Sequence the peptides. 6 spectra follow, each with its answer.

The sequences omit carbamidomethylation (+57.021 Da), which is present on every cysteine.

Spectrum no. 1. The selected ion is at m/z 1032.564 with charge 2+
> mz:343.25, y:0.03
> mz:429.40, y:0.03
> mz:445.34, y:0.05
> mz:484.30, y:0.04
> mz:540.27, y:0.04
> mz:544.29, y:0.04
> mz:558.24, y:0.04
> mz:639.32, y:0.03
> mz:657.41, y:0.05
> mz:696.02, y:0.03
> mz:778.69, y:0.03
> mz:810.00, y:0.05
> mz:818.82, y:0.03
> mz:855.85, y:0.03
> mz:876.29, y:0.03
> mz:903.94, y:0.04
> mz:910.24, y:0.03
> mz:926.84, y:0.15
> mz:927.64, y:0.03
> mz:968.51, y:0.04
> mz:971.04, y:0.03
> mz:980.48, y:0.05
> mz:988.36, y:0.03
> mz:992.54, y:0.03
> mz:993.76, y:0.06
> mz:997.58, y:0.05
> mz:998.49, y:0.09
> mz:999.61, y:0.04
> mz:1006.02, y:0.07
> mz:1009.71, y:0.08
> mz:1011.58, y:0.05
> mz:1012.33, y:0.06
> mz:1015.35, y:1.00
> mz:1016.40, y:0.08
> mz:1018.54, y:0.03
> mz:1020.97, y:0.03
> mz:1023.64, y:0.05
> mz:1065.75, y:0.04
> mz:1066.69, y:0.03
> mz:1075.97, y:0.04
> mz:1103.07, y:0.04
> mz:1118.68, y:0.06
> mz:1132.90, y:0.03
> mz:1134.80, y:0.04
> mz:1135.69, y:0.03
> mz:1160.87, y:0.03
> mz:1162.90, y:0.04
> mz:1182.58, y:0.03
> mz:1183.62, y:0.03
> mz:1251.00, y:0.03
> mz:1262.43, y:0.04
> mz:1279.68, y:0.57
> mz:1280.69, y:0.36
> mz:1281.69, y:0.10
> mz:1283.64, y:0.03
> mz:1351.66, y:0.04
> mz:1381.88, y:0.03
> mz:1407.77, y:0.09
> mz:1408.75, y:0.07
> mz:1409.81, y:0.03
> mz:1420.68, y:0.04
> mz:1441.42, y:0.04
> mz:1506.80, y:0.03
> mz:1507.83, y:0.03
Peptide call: IVTDEVKPALNTVTVSSYK
Confidence: 0.99
PTMs: none
Annotation:
484.30  y4
998.49  y9
1182.58  y11
1279.68  y12
1407.77  y13
1506.80  y14
926.84  y17^2+
558.24  b5
657.41  b6
980.48  y9-H2O
540.27  b5-H2O
639.32  b6-H2O
1023.64  parent-H2O^2+
999.61  y9 M+1
1280.69  y12 M+1
1408.75  y13 M+1
1507.83  y14 M+1

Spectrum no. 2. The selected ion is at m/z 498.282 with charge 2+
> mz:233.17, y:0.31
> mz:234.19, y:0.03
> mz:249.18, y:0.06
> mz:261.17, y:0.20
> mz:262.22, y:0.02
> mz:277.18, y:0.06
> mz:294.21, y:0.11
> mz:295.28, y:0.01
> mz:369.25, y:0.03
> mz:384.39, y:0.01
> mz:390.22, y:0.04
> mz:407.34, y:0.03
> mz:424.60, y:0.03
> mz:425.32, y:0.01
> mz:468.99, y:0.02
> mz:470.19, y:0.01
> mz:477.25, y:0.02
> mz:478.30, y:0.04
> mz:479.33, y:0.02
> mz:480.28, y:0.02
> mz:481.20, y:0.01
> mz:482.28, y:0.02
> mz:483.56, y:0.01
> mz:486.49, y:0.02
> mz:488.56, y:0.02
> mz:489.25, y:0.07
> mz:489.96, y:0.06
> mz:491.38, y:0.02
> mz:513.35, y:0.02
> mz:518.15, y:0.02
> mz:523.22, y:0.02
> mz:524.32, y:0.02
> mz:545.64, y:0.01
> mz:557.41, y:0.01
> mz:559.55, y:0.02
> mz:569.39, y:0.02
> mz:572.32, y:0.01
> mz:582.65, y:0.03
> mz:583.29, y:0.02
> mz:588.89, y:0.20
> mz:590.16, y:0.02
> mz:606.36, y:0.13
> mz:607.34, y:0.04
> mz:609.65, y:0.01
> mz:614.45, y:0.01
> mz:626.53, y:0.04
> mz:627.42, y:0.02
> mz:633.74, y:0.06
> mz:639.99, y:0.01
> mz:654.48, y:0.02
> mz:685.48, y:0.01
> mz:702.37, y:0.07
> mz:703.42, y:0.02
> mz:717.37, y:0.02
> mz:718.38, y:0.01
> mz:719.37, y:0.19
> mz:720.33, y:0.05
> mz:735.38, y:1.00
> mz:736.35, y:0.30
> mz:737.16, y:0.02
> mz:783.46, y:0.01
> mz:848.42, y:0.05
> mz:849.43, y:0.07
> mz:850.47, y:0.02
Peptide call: FLEQAIFK
Confidence: 0.99
PTMs: none
Annotation:
294.21  y2
407.34  y3
478.30  y4
606.36  y5
735.38  y6
848.42  y7
261.17  b2
702.37  b6
849.43  b7
277.18  y2-NH3
717.37  y6-H2O
233.17  a2
489.25  parent-H2O^2+
479.33  y4 M+1
607.34  y5 M+1
703.42  b6 M+1
736.35  y6 M+1
850.47  b7 M+1

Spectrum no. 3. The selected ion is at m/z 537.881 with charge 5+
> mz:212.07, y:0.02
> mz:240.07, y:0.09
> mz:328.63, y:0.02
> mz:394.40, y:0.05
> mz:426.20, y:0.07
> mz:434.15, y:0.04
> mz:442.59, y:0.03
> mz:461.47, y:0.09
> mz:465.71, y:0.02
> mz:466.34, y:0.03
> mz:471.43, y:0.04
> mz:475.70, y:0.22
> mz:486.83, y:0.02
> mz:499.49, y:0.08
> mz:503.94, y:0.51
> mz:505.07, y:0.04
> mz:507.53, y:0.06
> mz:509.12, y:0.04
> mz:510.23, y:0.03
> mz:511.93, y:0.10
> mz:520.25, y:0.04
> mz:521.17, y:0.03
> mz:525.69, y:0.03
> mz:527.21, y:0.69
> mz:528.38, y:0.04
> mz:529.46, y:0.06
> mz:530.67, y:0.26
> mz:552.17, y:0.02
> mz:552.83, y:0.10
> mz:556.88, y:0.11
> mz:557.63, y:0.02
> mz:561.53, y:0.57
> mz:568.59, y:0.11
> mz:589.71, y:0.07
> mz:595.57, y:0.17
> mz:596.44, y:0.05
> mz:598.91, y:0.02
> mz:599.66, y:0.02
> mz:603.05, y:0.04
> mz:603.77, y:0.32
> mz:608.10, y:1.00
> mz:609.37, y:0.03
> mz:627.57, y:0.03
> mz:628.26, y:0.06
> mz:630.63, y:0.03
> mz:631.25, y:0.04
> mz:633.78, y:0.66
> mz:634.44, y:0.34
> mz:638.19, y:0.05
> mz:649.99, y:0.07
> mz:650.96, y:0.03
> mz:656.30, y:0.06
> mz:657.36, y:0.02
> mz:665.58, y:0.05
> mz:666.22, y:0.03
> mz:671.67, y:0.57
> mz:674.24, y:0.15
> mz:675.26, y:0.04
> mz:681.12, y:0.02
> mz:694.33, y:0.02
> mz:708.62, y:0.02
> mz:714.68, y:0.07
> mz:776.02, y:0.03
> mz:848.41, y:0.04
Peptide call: EQWTELDEDKLYLTPHVEAIKK
Confidence: 0.90
PTMs: none
Annotation:
461.47  y8^2+
511.93  y9^2+
568.59  y10^2+
649.99  y11^2+
595.57  y15^3+
633.78  y16^3+
671.67  y17^3+
674.24  b5
240.07  b2-H2O
426.20  b3-H2O
527.21  b4-H2O
656.30  b5-H2O
528.38  b4-H2O M+1
657.36  b5-H2O M+1
675.26  b5 M+1

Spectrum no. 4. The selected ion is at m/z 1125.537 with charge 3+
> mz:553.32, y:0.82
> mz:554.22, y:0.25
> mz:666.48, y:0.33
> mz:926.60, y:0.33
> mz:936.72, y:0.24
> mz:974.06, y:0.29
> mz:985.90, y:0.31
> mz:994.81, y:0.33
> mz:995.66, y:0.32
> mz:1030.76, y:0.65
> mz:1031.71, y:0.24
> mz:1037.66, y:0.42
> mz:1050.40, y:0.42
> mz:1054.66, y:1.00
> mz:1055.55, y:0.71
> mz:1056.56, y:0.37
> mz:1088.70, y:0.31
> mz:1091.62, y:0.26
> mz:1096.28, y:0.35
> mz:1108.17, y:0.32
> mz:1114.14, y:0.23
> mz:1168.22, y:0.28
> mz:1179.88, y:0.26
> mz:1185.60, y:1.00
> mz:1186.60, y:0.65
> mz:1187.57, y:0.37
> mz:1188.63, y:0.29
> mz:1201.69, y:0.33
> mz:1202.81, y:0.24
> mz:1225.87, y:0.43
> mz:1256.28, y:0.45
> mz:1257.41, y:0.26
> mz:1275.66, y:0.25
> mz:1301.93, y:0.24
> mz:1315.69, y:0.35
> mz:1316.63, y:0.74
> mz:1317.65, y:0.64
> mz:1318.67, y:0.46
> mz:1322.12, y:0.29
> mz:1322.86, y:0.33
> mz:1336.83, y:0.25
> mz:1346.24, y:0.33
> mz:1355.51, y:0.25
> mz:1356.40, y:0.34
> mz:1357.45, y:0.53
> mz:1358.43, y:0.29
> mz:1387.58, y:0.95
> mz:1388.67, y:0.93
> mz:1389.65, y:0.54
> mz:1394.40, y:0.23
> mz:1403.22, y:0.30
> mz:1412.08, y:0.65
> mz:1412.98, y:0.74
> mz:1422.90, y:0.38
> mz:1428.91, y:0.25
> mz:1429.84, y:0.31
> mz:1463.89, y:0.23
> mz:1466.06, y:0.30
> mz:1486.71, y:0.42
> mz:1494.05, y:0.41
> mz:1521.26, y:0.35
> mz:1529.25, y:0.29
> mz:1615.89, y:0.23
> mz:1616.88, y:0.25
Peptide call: CSKPVIAAVNGFALGGGCEVAMMCDIIYAGDK
Confidence: 0.90
PTMs: only the fixed ones
Protein: Enoyl-CoA hydratase, mitochondrial (A0A8W8ICD2)
Annotation:
553.32  y5
666.48  y6
1054.66  y9
1185.60  y10
1316.63  y11
1387.58  y12
1486.71  y13
1615.89  y14
974.06  y18^2+
1030.76  y19^2+
1168.22  y22^2+
926.60  b9
1315.69  b13
1428.91  b14
994.81  b20^2+
1355.51  b26^2+
1412.08  b27^2+
1336.83  y26-H2O^2+
554.22  y5 M+1
1055.55  y9 M+1
1186.60  y10 M+1
1317.65  y11 M+1
1388.67  y12 M+1
1616.88  y14 M+1

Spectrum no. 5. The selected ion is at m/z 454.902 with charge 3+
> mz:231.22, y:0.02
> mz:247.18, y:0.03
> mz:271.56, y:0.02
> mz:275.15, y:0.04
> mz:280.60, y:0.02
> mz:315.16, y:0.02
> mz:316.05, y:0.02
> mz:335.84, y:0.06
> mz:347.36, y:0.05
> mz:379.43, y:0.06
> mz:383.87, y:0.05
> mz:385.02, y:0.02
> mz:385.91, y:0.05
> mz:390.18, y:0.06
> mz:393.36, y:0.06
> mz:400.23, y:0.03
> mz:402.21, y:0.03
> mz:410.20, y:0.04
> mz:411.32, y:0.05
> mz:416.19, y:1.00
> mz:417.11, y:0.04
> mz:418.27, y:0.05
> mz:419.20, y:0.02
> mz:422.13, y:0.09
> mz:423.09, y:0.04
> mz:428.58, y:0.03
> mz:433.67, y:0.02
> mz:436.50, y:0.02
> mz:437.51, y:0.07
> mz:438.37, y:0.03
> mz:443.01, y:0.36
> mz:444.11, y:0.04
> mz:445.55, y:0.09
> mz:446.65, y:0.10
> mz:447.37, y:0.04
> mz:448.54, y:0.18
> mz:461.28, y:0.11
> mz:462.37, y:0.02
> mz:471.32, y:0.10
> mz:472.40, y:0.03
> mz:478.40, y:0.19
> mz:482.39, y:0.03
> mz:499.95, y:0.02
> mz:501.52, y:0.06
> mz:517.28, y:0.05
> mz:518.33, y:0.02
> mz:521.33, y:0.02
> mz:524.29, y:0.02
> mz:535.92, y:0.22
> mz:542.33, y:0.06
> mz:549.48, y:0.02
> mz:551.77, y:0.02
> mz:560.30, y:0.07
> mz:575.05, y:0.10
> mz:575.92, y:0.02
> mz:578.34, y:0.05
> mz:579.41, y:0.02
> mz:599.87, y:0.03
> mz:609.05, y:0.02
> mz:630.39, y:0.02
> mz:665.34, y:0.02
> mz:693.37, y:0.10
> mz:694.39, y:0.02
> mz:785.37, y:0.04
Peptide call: LSQAAAQDGVFQK
Confidence: 0.90
PTMs: none
Annotation:
275.15  y2
521.33  y4
578.34  y5
693.37  y6
347.36  y6^2+
411.32  y7^2+
446.65  y8^2+
482.39  y9^2+
400.23  b4
542.33  b6
785.37  b8
560.30  y5-H2O
535.92  b11-H2O^2+
422.13  y3 or b9^2+
471.32  b5 or b10^2+
579.41  y5 M+1
694.39  y6 M+1

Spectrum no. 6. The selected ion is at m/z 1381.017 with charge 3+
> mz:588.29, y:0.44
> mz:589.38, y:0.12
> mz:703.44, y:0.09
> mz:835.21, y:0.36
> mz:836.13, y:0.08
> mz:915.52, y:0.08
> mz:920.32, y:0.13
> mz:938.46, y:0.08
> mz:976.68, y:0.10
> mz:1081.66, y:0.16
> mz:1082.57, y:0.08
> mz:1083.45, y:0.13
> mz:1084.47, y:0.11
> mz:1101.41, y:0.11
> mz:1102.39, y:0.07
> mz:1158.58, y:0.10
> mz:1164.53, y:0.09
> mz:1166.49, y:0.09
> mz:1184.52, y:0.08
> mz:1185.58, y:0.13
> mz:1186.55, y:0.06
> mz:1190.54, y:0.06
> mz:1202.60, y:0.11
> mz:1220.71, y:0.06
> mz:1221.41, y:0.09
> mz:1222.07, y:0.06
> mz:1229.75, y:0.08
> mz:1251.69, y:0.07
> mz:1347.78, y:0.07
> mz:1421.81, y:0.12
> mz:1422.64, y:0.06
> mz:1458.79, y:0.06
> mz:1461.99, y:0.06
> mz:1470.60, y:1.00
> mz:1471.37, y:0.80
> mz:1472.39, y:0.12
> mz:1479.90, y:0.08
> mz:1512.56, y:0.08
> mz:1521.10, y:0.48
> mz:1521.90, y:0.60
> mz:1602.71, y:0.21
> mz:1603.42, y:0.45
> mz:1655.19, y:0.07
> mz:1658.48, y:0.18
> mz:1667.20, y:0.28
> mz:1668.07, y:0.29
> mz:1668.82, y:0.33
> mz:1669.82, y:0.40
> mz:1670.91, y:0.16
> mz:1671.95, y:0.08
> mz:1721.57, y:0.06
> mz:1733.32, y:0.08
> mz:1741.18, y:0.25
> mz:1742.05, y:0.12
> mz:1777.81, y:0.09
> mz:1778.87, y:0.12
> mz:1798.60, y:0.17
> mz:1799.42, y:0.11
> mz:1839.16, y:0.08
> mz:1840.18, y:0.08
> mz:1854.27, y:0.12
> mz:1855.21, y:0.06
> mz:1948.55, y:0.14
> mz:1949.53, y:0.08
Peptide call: FTGIQDFEYTPECIIFDLLGIPLYHGWLVDPQDTK
Confidence: 0.90
PTMs: only the fixed ones
Annotation:
588.29  y5
703.44  y6
915.52  y8
1158.58  y10
1458.79  y12
1668.82  y14
835.21  y14^2+
1839.16  y16
976.68  y17^2+
1164.53  y20^2+
1220.71  y21^2+
1421.81  y24^2+
1470.60  y25^2+
1602.71  y27^2+
1667.20  y28^2+
938.46  b8
1202.60  b10
1777.81  b30^2+
1081.66  y19-H2O^2+
1184.52  b10-H2O
1185.58  b10-NH3
920.32  b8-H2O or y16^2+
1083.45  b9-H2O or y9-H2O
1101.41  b9 or y9
1521.10  y26^2+ or b26^2+
589.38  y5 M+1
1186.55  b10-NH3 M+1
1840.18  y16 M+1

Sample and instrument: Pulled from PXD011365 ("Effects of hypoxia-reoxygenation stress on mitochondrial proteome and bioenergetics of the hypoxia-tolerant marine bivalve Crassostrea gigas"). Material from Magallana gigas was analysed. The digestion used trypsin. Fragment tolerance: 0.5 m/z.